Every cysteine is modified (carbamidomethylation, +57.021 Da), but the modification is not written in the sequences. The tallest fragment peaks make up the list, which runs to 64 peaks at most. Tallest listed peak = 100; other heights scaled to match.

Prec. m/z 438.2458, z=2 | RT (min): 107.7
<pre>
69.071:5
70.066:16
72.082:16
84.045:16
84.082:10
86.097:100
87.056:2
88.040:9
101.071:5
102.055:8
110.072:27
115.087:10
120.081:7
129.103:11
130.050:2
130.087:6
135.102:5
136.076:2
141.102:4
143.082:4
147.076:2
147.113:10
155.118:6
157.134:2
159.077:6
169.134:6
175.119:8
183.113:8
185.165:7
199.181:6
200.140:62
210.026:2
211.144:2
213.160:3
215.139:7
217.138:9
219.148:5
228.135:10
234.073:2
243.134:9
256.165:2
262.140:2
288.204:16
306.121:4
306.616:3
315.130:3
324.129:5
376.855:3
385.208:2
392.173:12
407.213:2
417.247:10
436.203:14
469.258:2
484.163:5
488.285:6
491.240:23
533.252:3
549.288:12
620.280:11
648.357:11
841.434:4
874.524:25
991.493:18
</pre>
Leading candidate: NIVISSDK
How sure: 98%
Modifications: none
Error: +1.2 ppm
Explained intensity: 44%
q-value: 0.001
Protein: Plasminogen-binding protein PgbB (pgbB, O25534)
Residues: 234-241
Observed mass: 874.477 Da
Stretches of unproven order: N1-I2
Fragment annotation:
<pre>
69.071:5 n/a
70.066:16 n/a
72.082:16 V immonium
84.045:16 n/a
84.082:10 K-NH3 immonium
86.097:100 L/I immonium
87.056:2 a1
88.040:9 D immonium
101.071:5 n/a
102.055:8 n/a
110.072:27 n/a
115.087:10 n/a
120.081:7 n/a
129.103:11 y1-H2O
130.050:2 n/a
130.087:6 y1-NH3
135.102:5 n/a
136.076:2 n/a
141.102:4 n/a
143.082:4 n/a
147.076:2 n/a
147.113:10 y1
155.118:6 n/a
157.134:2 n/a
159.077:6 n/a
169.134:6 n/a
175.119:8 n/a
183.113:8 n/a
185.165:7 n/a
199.181:6 n/a
200.140:62 a2
210.026:2 n/a
211.144:2 n/a
213.160:3 n/a
215.139:7 n/a
217.138:9 n/a
219.148:5 n/a
228.135:10 b2
234.073:2 n/a
243.134:9 n/a
256.165:2 n/a
262.140:2 y2
288.204:16 n/a
306.121:4 n/a
306.616:3 n/a
315.130:3 n/a
324.129:5 n/a
376.855:3 n/a
385.208:2 n/a
392.173:12 n/a
407.213:2 n/a
417.247:10 n/a
436.203:14 y4
469.258:2 n/a
484.163:5 n/a
488.285:6 n/a
491.240:23 n/a
533.252:3 n/a
549.288:12 y5
620.280:11 n/a
648.357:11 y6
841.434:4 n/a
874.524:25 n/a
991.493:18 n/a
</pre>
Likely co-fragmented peptide: AAIEVGCR (2+), giving b2 143.082, y1 175.119, b3 256.165, b4 385.208, y3 392.173, y4 491.240, y5 620.280

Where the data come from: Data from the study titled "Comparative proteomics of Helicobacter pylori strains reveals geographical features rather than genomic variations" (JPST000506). Sample conditions: organism: Helicobacter pylori. Digestion enzyme: trypsin.